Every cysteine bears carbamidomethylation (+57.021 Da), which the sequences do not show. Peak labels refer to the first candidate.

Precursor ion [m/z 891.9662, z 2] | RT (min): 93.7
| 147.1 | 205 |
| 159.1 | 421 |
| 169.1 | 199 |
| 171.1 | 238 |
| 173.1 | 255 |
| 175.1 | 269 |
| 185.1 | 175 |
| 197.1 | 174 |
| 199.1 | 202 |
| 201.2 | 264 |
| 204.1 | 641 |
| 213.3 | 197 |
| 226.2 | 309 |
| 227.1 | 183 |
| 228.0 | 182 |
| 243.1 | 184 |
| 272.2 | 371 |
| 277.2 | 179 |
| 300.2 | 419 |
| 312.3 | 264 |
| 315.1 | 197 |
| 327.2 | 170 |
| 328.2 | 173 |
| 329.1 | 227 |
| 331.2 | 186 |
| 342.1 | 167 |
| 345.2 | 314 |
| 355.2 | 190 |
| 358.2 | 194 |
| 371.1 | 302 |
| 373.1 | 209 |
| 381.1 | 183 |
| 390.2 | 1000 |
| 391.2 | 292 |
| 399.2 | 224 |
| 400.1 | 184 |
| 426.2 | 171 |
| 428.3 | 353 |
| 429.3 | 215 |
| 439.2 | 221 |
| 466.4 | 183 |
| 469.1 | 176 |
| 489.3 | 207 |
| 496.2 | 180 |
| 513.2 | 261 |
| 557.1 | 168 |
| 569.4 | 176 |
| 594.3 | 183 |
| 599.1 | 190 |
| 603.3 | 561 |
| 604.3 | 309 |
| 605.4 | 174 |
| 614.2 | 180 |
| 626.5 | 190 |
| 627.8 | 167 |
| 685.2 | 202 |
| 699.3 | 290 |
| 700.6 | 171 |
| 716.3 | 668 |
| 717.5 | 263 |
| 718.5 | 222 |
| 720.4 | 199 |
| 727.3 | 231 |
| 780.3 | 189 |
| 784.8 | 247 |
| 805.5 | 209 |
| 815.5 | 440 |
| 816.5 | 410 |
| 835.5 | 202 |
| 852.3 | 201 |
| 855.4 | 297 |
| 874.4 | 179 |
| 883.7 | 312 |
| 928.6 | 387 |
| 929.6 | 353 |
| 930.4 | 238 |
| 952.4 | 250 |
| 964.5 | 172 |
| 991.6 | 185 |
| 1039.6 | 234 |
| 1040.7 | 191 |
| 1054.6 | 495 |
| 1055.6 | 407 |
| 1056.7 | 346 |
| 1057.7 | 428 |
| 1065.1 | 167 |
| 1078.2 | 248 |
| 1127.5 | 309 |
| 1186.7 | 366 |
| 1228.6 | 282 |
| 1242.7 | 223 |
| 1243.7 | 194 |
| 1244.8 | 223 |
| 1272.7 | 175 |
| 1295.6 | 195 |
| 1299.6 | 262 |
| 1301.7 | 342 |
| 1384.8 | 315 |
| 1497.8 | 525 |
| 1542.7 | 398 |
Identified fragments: y1 147.1; y2 204.1; y3 390.2; y4 489.3; y5 603.3; y6 716.3; y7 815.5; y8 928.6; y10 1242.7; b2 171.1; b4 355.2; b7 727.3; b8 855.4; y3-NH3 373.1; a4 327.2; a6 513.2; y9-NH3 or a10 1039.6; immonium W 159.1; y3 13C 391.2; y6 13C 717.5; y10 13C 1243.7
Candidates:
* GLSD[Dehydrated]GEWQLVLNVWGK	0.55
* GLS[Dehydrated]DGEWQLVLNVWGK	0.20
* GLSDGE[Dehydrated]WQLVLNVWGK	0.15
Positional isomers that this scan does not fully resolve.
Taxon: Homo sapiens
Observed mass: 1781.918 Da

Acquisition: The analysed material came from Homo sapiens. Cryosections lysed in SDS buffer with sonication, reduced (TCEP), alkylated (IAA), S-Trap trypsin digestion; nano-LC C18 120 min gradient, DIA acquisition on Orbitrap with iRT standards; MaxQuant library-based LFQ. The sample: material: skeletal muscle biopsy; clinical group: healthy (no neuromuscular disorder); extract: whole tissue protein lysate, tryptic digest. Peptides were generated by digestion with trypsin. Recorded with HCD fragmentation (instrument: Orbitrap Fusion Lumos). The fragment scans are low resolution (about ±0.5 m/z).